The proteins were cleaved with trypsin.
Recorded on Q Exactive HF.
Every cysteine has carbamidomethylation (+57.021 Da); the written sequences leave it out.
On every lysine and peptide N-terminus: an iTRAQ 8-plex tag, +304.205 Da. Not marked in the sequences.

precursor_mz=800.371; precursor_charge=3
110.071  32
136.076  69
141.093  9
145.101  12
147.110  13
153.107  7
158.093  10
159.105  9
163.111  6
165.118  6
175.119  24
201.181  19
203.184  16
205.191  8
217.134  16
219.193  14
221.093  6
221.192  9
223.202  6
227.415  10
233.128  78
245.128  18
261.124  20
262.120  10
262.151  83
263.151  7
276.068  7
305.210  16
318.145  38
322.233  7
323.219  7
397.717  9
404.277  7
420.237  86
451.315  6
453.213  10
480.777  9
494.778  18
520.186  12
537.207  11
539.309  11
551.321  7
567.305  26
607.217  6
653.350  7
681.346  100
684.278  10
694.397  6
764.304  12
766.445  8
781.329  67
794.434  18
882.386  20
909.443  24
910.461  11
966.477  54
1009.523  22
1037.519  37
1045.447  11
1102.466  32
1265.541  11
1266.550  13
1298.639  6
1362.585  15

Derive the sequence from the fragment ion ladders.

The precursor at m/z 800.371, charge 3+, has a neutral mass of 2398.091 Da.

y series from the C-terminal end, starting value H2O + H+ (19.018):
y1 175.119: +156.101 = R
y2 262.151: +87.032 = S
y4 537.207: +275.056 = a gap that may be C(+57.02) + D (this step gives no order)
y5 684.278: +147.071 = F
y6 781.329: +97.051 = P
y7 882.386: +101.057 = T
y8 1045.447: +163.061 = Y
y9 1102.466: +57.019 = G
y10 1265.541: +163.075 = Y
y11 1362.585: +97.044 = P
From the last y ion to the intact peptide (MH+): 1036.51 = an unassigned stretch

b series read N-terminus first; origin at a proton (1.007):
b1 420.237: +419.230 = D with the terminal +304.21
b2 567.305: +147.068 = F
b3 681.346: +114.041 = N
b4 794.434: +113.088 = L/I
b6 966.477: +172.043 = a gap that may be D + G (this step gives no order)
b7 1037.519: +71.042 = A

That gives DFNL<172.043>APYGYTPF<275.056>SR; these steps do not settle the rest. Read L as L or I.

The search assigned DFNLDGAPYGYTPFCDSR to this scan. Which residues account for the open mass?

172.043 = DG (calculated 172.048)
275.056 = C[+57.0215]D (calculated 275.058)
Peptide mass: 2398.084 Da (calculated).

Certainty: 0.99
Fragment annotation: 175.119 = y1 +R; 262.151 = y2 +S; 537.207 = y4 +CD; 684.278 = y5 +F; 781.329 = y6 +P; 882.386 = y7 +T; 1045.447 = y8 +Y; 1102.466 = y9 +G; 1265.541 = y10 +Y; 1362.585 = y11 +P; 420.237 = b1 +D; 567.305 = b2 +F; 681.346 = b3 +N; 794.434 = b4 +L; 966.477 = b6 +DG; 1037.519 = b7 +A; 158.093 = y1-NH3; 245.128 = y2-NH3; 520.186 = y4-NH3; 764.304 = y6-NH3; 539.309 = a2; 653.350 = a3; 1009.523 = a7; 221.093 = internal YG; 233.128 = internal PY-CO; 261.124 = internal PY; 262.120 = internal FN; 318.145 = internal PYG; 607.217 = internal PFCDS; 136.076 = Imm-Y; 305.210 = cleaved tag; 1266.550 = y10 iso1